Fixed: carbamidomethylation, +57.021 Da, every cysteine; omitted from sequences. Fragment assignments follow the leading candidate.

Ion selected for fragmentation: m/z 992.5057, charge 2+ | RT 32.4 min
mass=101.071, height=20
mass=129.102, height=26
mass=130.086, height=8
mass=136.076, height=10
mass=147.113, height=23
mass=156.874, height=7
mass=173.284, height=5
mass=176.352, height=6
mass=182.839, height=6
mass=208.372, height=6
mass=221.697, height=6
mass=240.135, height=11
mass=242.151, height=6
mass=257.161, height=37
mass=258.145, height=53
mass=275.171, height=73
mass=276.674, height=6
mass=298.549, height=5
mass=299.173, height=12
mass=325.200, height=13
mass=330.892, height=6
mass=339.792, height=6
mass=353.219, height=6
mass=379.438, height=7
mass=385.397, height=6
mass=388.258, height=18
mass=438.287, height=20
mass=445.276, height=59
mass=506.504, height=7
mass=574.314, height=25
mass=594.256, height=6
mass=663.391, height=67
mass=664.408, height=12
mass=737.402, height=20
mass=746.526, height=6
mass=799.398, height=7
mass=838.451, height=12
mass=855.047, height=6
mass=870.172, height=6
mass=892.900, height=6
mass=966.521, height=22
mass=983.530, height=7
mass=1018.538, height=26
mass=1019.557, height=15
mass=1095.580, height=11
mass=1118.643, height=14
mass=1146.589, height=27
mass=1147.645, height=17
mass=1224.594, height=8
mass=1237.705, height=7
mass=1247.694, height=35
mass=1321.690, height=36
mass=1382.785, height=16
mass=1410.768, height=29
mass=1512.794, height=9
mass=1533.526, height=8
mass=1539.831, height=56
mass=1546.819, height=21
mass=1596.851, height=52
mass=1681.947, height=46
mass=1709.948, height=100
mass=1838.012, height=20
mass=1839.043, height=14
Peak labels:
y1 +K: 147.11
y2 +Q: 275.17
y3 +I: 388.26
y4 +G: 445.28
y5 +E: 574.31
y11: 1224.59
b3 +APR: 325.20
b4 +L: 438.29
b6 +PQ: 663.39
b9 +PEE: 1018.54
b11 +GA: 1146.59
y1-H2O: 129.10
y1-NH3: 130.09
y2-H2O: 257.16
y2-NH3: 258.15
internal GIQ: 299.17
imm. Q: 101.07
imm. Y: 136.08
Best hit: APRLPQPEEGATYEGIQK
Certainty: weak
Other contenders: APRIPQPEEGATYEGIQK (weak)
Leucine and isoleucine cannot be told apart here.

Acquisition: organism=Homo sapiens. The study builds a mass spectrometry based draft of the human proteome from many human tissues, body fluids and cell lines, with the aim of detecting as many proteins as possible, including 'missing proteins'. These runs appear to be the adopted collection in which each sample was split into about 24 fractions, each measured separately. Digestion protease: trypsin. Fragmentation = HCD.